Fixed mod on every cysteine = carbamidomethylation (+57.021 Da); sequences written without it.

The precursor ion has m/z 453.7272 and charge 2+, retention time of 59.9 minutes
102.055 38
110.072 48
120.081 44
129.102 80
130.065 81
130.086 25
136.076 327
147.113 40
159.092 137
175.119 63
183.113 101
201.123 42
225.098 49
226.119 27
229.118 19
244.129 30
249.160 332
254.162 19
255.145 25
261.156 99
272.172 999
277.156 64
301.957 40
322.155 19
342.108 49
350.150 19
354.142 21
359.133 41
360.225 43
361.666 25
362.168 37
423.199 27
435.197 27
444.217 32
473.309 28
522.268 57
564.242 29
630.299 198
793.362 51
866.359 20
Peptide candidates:
  IYWGDPR, 0.99
Formula: C43H59N11O11 | Calculated monoisotopic mass: 905.4396 Da | Mass error: +0.3 ppm | Matched intensity: 67% | Backbone bonds with an ion: 5 of 6 | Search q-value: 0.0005 | Protein: (thale cress) hypothetical protein (At3g17020, A0A384KJY5) | Location: 105-111 | Organism: Arabidopsis thaliana | Precursor neutral mass: 905.440 Da
Explained peaks:
102.055 38 ?
110.072 48 ?
120.081 44 ?
129.102 80 ?
130.065 81 ?
130.086 25 ?
136.076 327 imm(Y)
147.113 40 ?
159.092 137 imm(W)
175.119 63 y1
183.113 101 ?
201.123 42 ?
225.098 49 ?
226.119 27 ?
229.118 19 ?
244.129 30 ?
249.160 332 a2
254.162 19 y2-H2O
255.145 25 y2-NH3
261.156 99 ?
272.172 999 y2
277.156 64 b2
301.957 40 ?
322.155 19 internal YW-CO
342.108 49 ?
350.150 19 internal YW
354.142 21 ?
359.133 41 internal WGD
360.225 43 ?
361.666 25 ?
362.168 37 ?
423.199 27 ?
435.197 27 ?
444.217 32 y4
473.309 28 ?
522.268 57 ?
564.242 29 ?
630.299 198 y5
793.362 51 y6
866.359 20 ?

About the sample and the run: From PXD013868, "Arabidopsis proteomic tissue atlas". organism=Arabidopsis thaliana. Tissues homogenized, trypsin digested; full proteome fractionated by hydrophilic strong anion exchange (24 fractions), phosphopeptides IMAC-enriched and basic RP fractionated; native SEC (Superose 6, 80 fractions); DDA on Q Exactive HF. The sample: strain: Columbia-0; genotype: wild type. The peptides result from digestion with trypsin. The measurements used Q Exactive HF as the mass spectrometer and HCD for fragmentation.